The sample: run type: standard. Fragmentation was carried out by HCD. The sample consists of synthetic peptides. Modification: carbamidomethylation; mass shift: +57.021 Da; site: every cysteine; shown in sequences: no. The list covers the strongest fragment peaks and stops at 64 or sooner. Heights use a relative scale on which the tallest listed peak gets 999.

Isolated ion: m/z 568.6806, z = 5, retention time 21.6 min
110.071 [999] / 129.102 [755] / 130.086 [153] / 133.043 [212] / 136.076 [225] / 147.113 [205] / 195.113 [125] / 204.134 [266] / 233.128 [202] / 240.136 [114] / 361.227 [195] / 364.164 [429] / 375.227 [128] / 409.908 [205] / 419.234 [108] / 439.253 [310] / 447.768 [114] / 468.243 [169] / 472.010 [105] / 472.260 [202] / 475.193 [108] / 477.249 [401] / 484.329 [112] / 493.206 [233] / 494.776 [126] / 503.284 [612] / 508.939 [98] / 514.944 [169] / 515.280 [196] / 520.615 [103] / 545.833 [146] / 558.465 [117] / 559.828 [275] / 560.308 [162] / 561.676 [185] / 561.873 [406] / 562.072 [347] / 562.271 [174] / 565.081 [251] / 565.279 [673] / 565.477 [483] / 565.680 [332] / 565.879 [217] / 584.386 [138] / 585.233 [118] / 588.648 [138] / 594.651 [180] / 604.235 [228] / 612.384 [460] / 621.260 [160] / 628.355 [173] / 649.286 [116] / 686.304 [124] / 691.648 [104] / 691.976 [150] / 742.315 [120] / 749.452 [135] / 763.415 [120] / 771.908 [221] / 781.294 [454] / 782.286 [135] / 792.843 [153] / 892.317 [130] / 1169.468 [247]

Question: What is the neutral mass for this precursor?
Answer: Evaluating 5 × (m/z − 1.00728) gives 2838.367 Da.

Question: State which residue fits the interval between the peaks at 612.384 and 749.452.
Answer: It works out to 137.068, which fits histidine (H) (residue mass 137.059).

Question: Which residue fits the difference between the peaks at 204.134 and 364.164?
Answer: The step is 160.030; cysteine (C) with carbamidomethylation has residue mass 160.031 and matches it.

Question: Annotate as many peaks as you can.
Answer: {"y1": 147.113, "y2": 204.134, "y3": 364.164, "y4": 493.206, "y5": 621.260, "y6": 781.294, "y9": 1169.468, "y9++": 585.233, "y10++": 649.286, "y12++": 742.315, "y13++": 792.843, "b4": 484.329, "b5": 612.384, "b6": 749.452, "b6++": 375.227, "b7++": 439.253, "b8++": 503.284, "b9++": 559.828, "b10++": 628.355, "b10+++": 419.234, "b13++": 771.908, "b13+++": 514.944, "y1-H2O": 129.102, "y1-NH3": 130.086, "y4-H2O": 475.193, "y5-NH3": 604.235, "y7-NH3": 892.317, "b8-NH3++": 494.776, "a5": 584.386, "parent-H2O^5": 565.081, "parent-NH3^5": 565.279, "imm. H": 110.071, "imm. C(cam)": 133.043, "imm. Y": 136.076, "b13+++ 13C": 515.280, "parent-NH3^5 13C": 565.477, "parent-NH3^5 13C2": 565.680, "parent-NH3^5 13C3": 565.879}

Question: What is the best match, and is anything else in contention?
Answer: LRLTQHQQIHTGEKPYQCQECGK
Reliability: very high, 99%

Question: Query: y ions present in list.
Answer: y1, y2, y3, y4, y5, y6, y9, y10, y12 and y13.

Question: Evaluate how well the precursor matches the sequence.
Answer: The error is +0.4 ppm relative to the theoretical m/z of 568.6803.